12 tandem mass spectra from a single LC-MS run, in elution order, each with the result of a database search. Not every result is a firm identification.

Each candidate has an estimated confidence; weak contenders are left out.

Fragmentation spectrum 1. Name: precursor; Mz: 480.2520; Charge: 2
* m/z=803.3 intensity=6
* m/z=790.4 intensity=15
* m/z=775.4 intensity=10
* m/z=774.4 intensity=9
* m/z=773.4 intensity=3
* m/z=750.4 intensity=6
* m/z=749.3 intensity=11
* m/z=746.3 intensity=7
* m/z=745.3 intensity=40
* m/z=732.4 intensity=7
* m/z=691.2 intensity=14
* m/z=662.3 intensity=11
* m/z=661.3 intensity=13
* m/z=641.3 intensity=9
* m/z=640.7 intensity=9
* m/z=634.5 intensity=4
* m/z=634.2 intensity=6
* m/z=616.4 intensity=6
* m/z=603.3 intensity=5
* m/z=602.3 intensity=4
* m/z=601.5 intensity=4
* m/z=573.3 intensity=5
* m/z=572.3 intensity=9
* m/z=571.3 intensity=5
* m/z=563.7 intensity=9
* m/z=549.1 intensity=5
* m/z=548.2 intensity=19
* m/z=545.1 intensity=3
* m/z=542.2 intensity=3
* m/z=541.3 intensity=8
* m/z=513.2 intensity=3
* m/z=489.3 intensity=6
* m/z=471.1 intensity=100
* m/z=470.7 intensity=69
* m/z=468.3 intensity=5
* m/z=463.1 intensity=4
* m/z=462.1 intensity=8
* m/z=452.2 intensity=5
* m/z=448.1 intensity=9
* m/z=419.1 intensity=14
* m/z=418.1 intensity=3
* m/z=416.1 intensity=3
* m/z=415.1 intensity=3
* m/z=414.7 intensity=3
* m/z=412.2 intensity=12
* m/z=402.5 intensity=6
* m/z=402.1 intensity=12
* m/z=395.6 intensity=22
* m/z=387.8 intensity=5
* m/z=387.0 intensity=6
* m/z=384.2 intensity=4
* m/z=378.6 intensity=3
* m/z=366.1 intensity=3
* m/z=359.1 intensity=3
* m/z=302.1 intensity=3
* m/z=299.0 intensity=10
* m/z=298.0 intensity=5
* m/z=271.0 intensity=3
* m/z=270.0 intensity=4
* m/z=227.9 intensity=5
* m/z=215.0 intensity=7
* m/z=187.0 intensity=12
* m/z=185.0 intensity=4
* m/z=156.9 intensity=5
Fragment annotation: b4 (299.0), a5 (384.2), y3-NH3 or y7^2 (402.1), b5 (412.2), y3 (419.1), prec-H2O^2 (471.1), a6 (513.2), b6 (541.3), b6 isotope (542.2), y4 (548.2), y4 isotope (549.1), y5 (661.3), y6 (732.4), y7 (803.3)
Shortlist:
1. GVAAIEPM[+15.9949]R, probability 0.85
2. anything else, probability 0.15
Elemental formula: C40H70N12O13S | Residues whose order the peaks leave open: G1-V2, P7-R9

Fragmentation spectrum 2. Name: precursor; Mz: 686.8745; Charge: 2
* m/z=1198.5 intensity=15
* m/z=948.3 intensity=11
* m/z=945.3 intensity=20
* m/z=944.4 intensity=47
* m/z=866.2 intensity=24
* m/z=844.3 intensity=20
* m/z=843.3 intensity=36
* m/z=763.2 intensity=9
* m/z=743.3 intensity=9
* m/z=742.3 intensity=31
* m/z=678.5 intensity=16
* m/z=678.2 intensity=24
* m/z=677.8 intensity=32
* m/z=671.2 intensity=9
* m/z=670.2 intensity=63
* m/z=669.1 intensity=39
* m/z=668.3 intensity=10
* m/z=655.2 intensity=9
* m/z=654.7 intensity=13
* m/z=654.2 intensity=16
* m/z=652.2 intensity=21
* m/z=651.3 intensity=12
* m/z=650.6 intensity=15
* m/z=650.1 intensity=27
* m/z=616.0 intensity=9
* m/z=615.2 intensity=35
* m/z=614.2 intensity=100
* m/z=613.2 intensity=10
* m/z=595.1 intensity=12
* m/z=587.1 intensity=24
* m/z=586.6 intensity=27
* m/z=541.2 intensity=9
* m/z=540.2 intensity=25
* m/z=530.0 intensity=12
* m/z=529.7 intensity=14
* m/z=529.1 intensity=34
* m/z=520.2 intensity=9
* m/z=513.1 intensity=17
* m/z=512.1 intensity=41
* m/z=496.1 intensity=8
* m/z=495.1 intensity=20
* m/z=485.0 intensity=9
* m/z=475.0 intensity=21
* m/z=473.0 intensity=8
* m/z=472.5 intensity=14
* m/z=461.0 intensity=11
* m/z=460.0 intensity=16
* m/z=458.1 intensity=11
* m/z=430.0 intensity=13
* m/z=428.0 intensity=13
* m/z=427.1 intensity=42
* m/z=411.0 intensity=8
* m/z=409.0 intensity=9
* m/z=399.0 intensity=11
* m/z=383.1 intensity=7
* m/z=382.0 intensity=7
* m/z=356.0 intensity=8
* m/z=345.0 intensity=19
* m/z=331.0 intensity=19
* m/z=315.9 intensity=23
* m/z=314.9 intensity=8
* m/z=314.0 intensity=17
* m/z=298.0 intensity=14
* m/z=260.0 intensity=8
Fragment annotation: b3-H2O (298.0), b3 (315.9), b4-H2O (411.0), y8^2 (473.0), b5-H2O (512.1), b5-H2O isotope (513.1), y9^2 (529.1), b6-H2O (613.2), y5 (614.2), y5 isotope (615.2), prec-H2O^2 (677.8), y6 (742.3), y6 isotope (743.3), y7 (843.3), y7 isotope (844.3), y8 (944.4), y8 isotope (945.3), b11 (1198.5)
Shortlist:
1. SLDITTKPLNDR, probability 0.95
Elemental formula: C58H101N17O21 | Source protein: Iron ABC transporter permease (HLI17_24435, A0A7Y2R8L2) | Residues: 314-325 | Residues whose order the peaks leave open: S1-D3, P8-D11

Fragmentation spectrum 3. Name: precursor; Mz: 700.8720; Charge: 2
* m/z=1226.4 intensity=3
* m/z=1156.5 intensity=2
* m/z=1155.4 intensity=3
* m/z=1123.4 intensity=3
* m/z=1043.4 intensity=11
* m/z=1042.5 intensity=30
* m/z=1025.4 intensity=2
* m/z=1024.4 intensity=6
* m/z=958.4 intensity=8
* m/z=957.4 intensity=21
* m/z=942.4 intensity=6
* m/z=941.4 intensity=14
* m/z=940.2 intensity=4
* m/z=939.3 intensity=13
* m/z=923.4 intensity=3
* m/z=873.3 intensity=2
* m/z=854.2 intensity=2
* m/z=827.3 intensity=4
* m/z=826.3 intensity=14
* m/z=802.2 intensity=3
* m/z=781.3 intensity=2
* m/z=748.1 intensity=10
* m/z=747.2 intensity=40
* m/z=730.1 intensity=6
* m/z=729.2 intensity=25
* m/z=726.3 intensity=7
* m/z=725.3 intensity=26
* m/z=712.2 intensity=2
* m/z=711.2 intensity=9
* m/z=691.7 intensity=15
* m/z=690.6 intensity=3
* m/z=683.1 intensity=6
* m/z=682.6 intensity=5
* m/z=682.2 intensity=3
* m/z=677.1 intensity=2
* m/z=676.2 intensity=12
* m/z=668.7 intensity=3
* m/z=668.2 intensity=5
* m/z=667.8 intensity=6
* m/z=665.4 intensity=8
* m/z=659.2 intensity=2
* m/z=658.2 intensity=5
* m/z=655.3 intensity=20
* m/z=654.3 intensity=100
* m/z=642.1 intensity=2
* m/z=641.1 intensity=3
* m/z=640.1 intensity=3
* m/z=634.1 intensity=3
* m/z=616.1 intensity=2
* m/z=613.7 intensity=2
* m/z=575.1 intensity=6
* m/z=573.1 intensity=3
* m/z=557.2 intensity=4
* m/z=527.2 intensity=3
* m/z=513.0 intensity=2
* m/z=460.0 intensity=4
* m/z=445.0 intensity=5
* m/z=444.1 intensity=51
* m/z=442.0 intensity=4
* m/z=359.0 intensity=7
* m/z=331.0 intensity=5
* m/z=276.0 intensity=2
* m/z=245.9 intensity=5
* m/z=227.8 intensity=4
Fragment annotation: no assignments
Shortlist: unidentified

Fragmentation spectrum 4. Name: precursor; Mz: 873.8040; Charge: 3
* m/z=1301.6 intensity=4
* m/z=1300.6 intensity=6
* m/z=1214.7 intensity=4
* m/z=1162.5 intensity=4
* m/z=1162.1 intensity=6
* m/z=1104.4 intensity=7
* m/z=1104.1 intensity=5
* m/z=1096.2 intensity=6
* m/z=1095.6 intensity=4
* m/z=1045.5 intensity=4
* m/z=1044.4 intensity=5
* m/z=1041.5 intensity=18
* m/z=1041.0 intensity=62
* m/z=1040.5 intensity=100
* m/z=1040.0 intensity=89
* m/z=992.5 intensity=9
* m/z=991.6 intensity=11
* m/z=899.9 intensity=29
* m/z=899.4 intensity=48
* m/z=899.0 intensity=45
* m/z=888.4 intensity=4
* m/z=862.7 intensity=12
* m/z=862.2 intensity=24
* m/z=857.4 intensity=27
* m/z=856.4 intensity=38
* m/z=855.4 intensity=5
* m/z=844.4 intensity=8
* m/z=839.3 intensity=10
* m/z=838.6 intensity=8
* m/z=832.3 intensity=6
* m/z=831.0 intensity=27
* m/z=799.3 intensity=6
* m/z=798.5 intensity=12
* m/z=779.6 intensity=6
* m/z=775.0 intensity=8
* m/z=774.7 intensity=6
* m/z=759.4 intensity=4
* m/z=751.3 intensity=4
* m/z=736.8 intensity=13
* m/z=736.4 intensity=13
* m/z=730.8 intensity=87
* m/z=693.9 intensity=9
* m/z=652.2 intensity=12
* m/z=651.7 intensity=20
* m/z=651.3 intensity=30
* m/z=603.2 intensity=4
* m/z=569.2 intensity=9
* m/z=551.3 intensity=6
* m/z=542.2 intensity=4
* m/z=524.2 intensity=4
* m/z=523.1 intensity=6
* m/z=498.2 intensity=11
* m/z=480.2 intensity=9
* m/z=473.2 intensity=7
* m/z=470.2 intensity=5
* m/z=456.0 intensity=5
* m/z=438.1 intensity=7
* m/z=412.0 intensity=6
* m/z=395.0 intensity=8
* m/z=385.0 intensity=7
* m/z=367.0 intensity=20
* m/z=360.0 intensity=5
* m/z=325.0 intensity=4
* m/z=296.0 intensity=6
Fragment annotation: b4-H2O (395.0), y11^2 or b13-NH3^2 (651.7), y19^3 (693.9), y20^3 (736.4), y13^2 (751.3), y22^3 (798.5), y23^3 (831.0), y16^2 (899.4), y18^2 or a10 (991.6), y19^2 (1040.5), y9 (1044.4), y9 isotope (1045.5), y20^2 (1104.4)
Shortlist:
1. EPADQPGKPVVAETRPTMQSIVIR, probability 0.85
2. anything else, probability 0.15
Elemental formula: C113H191N33O36S | Source protein: Probable septum site-determining protein MinC (minC, A0A7Y2R078) | Residues: 114-137 | Residues whose order the peaks leave open: A3-D4, P6-K8, P9-V11, A12-R15, P16-R24

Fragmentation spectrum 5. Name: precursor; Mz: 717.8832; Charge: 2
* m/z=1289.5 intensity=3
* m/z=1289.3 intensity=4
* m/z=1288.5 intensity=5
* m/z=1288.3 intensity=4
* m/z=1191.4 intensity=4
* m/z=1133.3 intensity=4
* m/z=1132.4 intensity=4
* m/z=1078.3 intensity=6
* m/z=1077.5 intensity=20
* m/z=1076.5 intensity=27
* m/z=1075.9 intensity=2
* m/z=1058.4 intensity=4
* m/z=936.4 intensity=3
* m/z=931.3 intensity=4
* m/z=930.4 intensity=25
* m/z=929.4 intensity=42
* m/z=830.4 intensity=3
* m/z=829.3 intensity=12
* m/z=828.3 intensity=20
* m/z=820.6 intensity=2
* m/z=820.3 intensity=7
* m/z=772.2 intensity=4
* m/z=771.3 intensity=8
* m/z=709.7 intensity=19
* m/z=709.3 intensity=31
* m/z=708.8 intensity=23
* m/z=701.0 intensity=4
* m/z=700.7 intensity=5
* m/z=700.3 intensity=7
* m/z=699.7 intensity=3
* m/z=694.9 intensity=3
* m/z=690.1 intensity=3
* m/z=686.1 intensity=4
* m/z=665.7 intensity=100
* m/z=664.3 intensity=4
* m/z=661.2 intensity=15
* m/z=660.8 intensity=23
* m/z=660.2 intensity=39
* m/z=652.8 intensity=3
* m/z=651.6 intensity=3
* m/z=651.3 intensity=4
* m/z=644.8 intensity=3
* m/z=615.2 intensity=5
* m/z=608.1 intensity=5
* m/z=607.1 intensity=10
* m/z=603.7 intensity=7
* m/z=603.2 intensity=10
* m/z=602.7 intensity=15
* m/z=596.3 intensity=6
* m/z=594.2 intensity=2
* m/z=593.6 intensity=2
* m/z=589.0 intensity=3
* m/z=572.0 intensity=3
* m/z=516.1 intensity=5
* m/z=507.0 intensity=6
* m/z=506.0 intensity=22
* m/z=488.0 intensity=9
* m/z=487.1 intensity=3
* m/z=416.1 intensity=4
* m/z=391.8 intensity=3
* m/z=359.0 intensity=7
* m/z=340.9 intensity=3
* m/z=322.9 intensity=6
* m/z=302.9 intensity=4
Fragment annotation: no assignments
Shortlist: not identified

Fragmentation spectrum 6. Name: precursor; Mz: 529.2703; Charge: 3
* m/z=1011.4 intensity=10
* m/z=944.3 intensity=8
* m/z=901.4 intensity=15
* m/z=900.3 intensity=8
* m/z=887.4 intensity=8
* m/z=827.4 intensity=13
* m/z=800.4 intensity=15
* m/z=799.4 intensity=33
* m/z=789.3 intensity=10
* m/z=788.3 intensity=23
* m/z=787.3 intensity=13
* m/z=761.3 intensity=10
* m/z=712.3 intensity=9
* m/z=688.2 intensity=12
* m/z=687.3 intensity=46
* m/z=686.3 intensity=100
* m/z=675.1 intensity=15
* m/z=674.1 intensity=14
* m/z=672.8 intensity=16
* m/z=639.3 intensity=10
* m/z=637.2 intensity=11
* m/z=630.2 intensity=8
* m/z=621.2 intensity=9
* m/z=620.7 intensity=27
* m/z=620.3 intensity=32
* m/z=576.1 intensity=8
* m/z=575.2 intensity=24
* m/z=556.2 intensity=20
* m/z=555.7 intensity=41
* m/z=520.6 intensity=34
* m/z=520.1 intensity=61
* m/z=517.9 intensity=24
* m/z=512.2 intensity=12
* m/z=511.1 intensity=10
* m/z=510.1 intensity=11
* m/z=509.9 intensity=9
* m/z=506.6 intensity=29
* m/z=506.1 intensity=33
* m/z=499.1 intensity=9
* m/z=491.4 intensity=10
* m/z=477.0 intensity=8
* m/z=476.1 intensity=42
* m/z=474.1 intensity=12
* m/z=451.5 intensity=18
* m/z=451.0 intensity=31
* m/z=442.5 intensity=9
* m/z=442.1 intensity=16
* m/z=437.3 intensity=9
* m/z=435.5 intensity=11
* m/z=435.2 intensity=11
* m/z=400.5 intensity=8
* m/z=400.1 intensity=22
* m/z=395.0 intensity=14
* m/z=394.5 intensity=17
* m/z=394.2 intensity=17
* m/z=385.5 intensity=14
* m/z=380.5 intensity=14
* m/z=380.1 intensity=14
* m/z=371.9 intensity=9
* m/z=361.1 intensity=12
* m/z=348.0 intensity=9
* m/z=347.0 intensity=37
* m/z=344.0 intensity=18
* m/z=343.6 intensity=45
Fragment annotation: y3 (347.0), b4-H2O (361.1), y4 (476.1), y4 isotope (477.0), b10^2 (506.1), b11^2 (555.7), y5 (575.2), y5 isotope (576.1), b12^2 (620.3), b7 (712.3), y7 (761.3), b10 (1011.4)
Shortlist:
1. GAHIYAVIDAVEGDR, probability 0.35
2. anything else, probability 0.65

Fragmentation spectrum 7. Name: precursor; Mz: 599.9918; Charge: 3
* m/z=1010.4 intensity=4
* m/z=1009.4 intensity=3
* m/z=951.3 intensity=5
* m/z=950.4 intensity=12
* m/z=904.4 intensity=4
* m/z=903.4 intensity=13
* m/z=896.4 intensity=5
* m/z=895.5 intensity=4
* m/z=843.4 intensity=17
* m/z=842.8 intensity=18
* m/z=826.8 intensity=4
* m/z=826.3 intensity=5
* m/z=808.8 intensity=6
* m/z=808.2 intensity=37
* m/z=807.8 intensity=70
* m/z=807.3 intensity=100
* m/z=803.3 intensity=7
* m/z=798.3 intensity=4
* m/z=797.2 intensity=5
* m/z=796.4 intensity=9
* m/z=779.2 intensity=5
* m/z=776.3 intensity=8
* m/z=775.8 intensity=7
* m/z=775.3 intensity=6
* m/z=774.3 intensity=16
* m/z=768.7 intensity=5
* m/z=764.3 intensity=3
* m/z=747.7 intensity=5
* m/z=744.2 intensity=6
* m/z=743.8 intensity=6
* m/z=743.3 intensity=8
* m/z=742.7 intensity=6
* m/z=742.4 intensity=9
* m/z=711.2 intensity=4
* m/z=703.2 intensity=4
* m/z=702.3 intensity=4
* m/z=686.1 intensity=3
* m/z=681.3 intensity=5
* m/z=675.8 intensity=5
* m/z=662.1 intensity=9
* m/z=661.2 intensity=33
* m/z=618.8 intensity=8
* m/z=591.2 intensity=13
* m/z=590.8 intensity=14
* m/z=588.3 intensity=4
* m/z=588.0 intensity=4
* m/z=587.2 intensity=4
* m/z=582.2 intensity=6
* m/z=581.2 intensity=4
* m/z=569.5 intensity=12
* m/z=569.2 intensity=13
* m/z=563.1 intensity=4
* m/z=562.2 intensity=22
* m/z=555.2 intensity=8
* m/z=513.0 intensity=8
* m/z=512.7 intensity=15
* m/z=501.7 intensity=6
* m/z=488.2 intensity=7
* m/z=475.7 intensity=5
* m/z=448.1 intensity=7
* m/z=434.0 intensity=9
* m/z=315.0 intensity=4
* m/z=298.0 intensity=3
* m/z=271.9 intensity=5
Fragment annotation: no assignments
Shortlist: no peptide assigned

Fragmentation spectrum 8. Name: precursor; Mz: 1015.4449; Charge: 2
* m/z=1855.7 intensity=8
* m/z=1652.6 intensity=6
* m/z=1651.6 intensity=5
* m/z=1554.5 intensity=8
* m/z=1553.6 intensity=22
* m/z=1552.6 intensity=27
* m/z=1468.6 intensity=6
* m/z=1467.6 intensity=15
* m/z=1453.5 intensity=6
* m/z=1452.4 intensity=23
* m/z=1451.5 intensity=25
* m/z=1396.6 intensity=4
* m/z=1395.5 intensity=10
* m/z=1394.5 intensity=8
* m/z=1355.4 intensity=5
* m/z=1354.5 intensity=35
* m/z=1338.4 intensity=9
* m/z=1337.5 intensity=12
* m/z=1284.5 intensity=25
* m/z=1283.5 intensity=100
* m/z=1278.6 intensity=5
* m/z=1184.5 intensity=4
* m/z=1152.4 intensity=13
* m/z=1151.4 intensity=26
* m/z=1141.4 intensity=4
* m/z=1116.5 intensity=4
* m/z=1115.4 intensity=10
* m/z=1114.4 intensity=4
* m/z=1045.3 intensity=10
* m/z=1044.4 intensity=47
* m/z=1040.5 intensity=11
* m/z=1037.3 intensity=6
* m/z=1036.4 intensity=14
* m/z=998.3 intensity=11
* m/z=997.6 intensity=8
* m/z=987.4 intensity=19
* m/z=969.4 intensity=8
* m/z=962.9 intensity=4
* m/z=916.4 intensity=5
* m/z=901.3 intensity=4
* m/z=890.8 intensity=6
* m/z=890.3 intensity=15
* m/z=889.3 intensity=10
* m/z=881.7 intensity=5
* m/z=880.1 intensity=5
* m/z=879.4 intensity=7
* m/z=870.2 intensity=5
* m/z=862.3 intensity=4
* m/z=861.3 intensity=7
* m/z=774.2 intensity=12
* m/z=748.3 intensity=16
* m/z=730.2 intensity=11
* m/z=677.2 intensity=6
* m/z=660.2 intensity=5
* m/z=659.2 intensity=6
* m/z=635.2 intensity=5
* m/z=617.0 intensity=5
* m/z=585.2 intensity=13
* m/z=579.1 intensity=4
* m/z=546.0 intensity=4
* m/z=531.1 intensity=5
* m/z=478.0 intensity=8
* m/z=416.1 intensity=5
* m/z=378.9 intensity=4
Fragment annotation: no assignments
Shortlist: no confident match

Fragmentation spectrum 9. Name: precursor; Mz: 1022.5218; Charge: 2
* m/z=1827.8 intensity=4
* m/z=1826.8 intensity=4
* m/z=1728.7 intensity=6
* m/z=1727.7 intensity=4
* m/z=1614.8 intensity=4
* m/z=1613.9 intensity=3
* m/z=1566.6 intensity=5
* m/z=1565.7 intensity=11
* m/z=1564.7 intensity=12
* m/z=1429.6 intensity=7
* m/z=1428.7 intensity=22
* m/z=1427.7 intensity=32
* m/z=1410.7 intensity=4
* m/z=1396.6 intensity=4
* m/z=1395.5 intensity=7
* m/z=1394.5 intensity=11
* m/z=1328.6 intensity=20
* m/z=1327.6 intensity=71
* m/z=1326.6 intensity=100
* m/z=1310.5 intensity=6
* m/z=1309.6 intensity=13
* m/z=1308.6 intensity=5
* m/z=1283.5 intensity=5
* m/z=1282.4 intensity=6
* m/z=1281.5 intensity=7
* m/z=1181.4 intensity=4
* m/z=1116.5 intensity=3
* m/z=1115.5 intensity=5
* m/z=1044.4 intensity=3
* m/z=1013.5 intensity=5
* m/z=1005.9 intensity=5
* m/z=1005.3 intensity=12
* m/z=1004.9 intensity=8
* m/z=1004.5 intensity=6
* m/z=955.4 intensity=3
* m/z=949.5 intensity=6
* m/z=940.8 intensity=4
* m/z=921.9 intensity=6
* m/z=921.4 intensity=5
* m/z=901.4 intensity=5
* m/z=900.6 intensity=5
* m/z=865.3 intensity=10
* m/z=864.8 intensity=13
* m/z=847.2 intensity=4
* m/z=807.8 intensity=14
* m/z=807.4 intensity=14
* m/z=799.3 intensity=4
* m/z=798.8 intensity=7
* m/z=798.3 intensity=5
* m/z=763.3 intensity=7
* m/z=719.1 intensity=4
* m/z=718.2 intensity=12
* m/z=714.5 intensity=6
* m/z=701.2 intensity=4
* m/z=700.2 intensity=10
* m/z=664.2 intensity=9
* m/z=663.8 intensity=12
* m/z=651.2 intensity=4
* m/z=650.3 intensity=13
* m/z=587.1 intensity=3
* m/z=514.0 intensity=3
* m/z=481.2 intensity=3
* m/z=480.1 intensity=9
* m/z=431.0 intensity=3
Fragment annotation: b4 (431.0), y4 (480.1), y4 isotope (481.2), y6 (650.3), y6 isotope (651.2), y12^2 (663.8), b6-H2O (700.2), y13^2 (714.5), b6 (718.2), b6 isotope (719.1), y7 (763.3), y14^2 (807.4), y15^2 (865.3), y8 (900.6), y16^2 (921.4), y10 (1115.5), y10 isotope (1116.5), b11 (1281.5), b11 isotope (1282.4), y12-H2O (1308.6), y12-NH3 (1309.6), y12-NH3 isotope (1310.5), y12 (1326.6), y12 isotope (1327.6), b12 (1394.5), b12 isotope (1395.5), y13-NH3 (1410.7), y13 (1427.7), y13 isotope (1428.7), b14 (1564.7), b14 isotope (1565.7), y14 (1613.9), b15 (1727.7), y15 (1728.7), b16 (1826.8), b16 isotope (1827.8)
Shortlist:
1. MALDWTPNTNHIGIYVAK, probability 0.99
Elemental formula: C93H142N24O26S | Residues whose order the peaks leave open: M1-A2, P7-N8, T9-N10, G13-I14, A17-K18

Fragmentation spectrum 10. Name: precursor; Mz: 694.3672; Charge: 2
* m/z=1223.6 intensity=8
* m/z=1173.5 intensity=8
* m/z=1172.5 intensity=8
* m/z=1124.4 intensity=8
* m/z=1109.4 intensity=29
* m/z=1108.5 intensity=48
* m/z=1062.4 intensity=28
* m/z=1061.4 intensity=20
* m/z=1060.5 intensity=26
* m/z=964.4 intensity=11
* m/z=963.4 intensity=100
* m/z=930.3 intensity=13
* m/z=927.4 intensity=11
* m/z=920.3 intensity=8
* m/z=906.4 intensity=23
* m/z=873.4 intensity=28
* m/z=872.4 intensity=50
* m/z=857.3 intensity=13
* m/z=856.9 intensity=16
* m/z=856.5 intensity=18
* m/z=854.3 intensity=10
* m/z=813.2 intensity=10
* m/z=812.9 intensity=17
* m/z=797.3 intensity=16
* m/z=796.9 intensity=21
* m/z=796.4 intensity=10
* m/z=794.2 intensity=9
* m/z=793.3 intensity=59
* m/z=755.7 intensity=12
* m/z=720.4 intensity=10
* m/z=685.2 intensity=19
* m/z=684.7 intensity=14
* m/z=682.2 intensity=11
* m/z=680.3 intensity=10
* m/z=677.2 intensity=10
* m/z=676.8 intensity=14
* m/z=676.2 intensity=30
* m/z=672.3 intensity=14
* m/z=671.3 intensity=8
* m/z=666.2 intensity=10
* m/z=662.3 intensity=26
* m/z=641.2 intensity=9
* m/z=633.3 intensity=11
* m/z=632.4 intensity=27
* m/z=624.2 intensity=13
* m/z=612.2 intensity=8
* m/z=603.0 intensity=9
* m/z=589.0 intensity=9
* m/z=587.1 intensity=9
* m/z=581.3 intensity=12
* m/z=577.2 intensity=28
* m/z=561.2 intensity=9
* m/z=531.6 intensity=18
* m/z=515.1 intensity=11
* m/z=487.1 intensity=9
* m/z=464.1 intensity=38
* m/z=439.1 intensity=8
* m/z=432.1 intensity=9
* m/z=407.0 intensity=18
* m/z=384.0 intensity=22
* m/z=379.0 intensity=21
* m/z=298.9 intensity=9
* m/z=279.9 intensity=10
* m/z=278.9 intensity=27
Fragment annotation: y3 (432.1), b5-H2O (464.1), y4 (561.2), b6-H2O (577.2), y10^2 (581.3), y5 (662.3), prec-H2O^2 (685.2), y6 (793.3), y6 isotope (794.2), y7 (906.4), y8 (963.4), y8 isotope (964.4), y9 (1062.4), b10-H2O (1124.4), b11-H2O (1223.6)
Shortlist:
1. EPVVGLMTEWVK, probability 0.99
Elemental formula: C64H102N14O18S | Residues whose order the peaks leave open: E1-P2, W10-K12

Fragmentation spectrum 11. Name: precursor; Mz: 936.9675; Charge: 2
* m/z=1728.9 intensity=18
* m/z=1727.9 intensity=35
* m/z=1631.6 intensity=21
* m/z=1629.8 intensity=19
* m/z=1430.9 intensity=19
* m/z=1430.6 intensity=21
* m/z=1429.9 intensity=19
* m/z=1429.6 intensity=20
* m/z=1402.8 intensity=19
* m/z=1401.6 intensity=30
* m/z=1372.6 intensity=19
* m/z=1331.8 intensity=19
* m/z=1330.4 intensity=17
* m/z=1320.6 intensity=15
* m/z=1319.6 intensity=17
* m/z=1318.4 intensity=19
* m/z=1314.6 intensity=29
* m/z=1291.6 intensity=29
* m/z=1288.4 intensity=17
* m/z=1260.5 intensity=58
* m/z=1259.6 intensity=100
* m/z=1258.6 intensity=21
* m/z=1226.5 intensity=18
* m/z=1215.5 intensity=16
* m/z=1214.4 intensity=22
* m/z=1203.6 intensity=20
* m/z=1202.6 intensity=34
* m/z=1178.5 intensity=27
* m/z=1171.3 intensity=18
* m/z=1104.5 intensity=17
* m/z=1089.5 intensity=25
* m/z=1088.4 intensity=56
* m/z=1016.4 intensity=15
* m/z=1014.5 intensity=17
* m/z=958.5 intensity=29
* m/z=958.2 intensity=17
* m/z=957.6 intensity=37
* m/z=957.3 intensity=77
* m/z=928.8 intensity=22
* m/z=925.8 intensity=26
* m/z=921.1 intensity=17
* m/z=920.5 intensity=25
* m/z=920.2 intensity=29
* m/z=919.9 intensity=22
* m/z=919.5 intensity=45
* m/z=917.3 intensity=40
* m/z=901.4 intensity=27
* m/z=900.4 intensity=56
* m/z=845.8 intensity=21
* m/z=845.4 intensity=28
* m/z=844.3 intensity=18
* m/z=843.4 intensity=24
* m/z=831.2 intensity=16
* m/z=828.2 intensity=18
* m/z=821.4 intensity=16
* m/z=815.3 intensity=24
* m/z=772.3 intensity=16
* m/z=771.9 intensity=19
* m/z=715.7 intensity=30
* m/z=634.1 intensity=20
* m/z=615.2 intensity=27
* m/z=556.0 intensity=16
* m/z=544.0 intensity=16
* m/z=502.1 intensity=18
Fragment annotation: no assignments
Shortlist: not identified

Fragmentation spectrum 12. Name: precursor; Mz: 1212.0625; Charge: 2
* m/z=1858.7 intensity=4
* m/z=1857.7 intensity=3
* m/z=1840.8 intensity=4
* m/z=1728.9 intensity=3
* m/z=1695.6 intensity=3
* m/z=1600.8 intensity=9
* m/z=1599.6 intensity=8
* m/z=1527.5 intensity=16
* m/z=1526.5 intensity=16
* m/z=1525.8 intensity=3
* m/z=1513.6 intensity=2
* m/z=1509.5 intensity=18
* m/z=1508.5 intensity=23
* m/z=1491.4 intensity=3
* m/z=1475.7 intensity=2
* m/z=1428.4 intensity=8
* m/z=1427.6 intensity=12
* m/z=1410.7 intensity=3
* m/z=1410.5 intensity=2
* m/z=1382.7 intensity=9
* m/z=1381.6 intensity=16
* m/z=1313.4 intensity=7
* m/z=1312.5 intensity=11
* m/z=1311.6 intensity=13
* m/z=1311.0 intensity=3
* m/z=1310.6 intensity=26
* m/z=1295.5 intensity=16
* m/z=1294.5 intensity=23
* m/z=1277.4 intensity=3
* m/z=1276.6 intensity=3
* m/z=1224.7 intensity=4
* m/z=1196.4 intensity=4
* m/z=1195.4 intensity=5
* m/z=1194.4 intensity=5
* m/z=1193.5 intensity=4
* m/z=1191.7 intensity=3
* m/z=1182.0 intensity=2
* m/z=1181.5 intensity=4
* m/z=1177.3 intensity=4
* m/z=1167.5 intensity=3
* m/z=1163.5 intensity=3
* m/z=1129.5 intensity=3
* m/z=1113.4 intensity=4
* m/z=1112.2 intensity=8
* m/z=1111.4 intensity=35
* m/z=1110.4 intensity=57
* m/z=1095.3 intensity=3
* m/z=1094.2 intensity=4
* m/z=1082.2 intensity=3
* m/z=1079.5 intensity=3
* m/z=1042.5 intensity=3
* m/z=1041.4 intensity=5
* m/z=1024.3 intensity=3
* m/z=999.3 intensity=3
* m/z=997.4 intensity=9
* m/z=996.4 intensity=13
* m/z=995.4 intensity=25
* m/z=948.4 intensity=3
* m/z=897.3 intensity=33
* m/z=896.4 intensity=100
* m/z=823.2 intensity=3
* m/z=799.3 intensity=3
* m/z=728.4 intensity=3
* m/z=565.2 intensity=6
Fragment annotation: no assignments
Shortlist: unidentified

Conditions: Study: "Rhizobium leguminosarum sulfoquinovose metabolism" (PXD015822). Organism(s): Rhizobium cf. leguminosarum. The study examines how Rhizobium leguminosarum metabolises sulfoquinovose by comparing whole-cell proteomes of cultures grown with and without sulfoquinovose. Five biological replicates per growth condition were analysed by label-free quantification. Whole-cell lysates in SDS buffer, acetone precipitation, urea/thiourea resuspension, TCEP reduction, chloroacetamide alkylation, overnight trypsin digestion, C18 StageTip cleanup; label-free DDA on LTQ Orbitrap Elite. The sample: material: whole cell lysate; treatment: sulfoquinovose. Proteins were subjected to digestion with trypsin. Instrument used: LTQ Orbitrap Elite. Fragmentation used: CID. Expect fragment mass errors of up to 0.5 m/z.